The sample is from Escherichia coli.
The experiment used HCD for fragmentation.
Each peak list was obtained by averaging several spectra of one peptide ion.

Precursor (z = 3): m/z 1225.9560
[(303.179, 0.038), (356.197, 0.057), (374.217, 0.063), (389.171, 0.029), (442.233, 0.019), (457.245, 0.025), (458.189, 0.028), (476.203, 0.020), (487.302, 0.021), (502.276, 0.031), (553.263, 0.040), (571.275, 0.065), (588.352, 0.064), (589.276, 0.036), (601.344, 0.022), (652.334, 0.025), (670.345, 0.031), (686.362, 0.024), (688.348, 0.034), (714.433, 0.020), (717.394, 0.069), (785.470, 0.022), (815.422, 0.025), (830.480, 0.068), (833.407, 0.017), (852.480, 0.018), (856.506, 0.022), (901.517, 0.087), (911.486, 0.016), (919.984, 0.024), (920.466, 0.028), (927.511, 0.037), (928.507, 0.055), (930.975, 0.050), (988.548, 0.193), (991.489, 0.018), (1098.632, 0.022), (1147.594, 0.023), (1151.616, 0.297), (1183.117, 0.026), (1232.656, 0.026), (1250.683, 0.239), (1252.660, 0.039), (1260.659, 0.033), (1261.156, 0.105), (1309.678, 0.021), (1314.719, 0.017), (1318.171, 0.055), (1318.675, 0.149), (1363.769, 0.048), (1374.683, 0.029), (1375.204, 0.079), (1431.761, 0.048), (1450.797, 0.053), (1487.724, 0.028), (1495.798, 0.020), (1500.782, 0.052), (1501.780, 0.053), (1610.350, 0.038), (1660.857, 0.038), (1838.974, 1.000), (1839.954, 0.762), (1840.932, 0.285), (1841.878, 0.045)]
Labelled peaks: {"y2 +QR": 303.18, "y4 +AQ": 502.28, "y5 +V": 601.34, "y6 +L": 714.43, "y7 +A": 785.47, "y8 +A": 856.51, "y10 +EL": 1098.63, "y12 +TD": 1314.72, "y14 +GE": 1500.78, "y24++": 1260.66, "y25++ +N[Deamidated]": 1318.17, "y26++ +I": 1374.68, "y28++ +Q[Deamidated]L": 1495.80, "y30++ +TQ": 1610.35, "y31++ +T": 1660.86, "b3 +NQL": 356.20, "b4 +T": 457.25, "b6 +TQ": 686.36, "b8 +Q[Deamidated]L": 928.51, "y25-NH3++": 1309.68, "y25++ iso1": 1318.68, "y26++ iso1": 1375.20, "y14 iso1": 1501.78}
Sequence: NQLTTQQ[Deamidated]LIN[Deamidated]GVAGTDFMLKGETDELAALVAQQR, probability 0.80; alternatively NQLTTQ[Deamidated]QLIN[Deamidated]GVAGTDFMLKGETDELAALVAQQR, probability 0.10
The site of the modification is ambiguous.
Protein: Periplasmic chaperone PpiD (ppiD, P0ADY1)